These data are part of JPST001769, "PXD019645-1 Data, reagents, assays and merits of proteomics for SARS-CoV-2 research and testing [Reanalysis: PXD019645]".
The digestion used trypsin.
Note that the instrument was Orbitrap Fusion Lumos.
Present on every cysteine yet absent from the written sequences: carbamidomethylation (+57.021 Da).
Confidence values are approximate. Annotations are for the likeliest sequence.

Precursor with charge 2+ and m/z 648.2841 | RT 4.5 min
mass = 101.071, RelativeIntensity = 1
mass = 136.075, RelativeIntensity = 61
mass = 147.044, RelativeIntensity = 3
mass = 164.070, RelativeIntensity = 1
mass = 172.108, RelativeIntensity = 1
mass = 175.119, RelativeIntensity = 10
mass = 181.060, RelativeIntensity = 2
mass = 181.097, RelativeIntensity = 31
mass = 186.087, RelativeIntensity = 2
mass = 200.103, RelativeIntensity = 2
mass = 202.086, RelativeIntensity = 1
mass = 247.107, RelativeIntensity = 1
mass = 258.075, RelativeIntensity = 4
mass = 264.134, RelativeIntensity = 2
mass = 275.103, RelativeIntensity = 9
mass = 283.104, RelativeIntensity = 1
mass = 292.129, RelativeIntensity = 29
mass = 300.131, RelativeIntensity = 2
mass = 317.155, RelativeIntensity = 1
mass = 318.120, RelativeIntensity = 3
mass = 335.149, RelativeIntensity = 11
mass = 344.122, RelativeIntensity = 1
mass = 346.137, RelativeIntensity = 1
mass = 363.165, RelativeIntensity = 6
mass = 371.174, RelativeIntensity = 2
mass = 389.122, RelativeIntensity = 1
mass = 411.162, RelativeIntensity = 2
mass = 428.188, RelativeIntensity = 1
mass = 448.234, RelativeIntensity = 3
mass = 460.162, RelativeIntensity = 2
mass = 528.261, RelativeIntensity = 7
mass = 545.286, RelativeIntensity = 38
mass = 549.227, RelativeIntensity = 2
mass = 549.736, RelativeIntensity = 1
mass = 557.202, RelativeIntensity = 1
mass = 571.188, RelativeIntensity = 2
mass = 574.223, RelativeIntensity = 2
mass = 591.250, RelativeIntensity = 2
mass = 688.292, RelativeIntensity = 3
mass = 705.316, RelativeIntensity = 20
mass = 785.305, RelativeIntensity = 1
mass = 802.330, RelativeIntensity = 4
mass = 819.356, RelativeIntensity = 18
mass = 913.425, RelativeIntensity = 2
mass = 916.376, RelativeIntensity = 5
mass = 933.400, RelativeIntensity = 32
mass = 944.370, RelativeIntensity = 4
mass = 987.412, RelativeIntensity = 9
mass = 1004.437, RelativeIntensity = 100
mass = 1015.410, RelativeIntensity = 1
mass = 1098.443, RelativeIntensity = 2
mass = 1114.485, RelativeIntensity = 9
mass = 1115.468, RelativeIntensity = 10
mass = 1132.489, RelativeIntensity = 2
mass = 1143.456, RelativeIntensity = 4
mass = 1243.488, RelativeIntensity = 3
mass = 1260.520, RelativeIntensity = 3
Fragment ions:
- 175.12: y(1) +R
- 335.15: y(2) +C
- 448.23: y(3) +I
- 545.29: y(4) +P
- 705.32: y(5) +C
- 819.36: y(6) +N
- 933.40: y(7) +N
- 1004.44: y(8) +A
- 1132.49: y(9) +Q
- 292.13: b(2) +YQ
- 363.17: b(3) +A
- 591.25: b(5) +NN
- 318.12: y(2)-NH3
- 528.26: y(4)-NH3
- 688.29: y(5)-NH3
- 802.33: y(6)-NH3
- 916.38: y(7)-NH3
- 987.41: y(8)-NH3
- 1115.47: y(9)-NH3
- 275.10: b(2)-NH3
- 346.14: b(3)-NH3
- 574.22: b(5)-NH3
- 264.13: a(2)
- 172.11: int(QA-CO)
- 186.09: int(AN)
- 200.10: int(QA)
- 300.13: int(ANN)
- 371.17: int(CPI)
- 389.12: int(NNC)
- 428.19: int(QANN)
- 460.16: int(ANNC)
- 101.07: immonium Q
- 136.08: immonium Y
Best match: YQANNCPICR
Conf.: 0.99
Modified residues: only the fixed ones; Formula: C52H82N18O17S2; Mass error: -0.8 ppm; Matched intensity: 83%; Bonds covered: 9 of 9; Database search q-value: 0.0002; Precursor neutral mass: 1294.554 Da